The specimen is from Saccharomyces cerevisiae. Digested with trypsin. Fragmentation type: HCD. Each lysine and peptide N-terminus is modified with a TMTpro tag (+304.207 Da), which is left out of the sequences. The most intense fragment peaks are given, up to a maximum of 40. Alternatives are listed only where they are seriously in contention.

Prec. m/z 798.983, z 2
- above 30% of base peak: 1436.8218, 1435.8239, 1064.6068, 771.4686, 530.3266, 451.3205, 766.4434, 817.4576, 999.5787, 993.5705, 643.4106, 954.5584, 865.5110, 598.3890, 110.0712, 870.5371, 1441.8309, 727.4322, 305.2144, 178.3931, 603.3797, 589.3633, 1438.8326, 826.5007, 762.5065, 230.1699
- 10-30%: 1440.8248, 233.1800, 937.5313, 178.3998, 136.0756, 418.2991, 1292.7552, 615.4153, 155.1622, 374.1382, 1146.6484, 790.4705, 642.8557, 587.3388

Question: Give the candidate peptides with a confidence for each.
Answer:
1) PQIQVEFK (secure)

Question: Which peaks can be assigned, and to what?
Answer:
tag ion	305.21
y1	451.32
b2	530.33
y2	598.39
a3	615.42
b3	643.41
y3	727.43
b4	771.47
precursor-NH3++	790.47
y4	826.50
b5	870.54
y5-NH3	937.53
y5	954.56
b6	999.58
b7	1146.65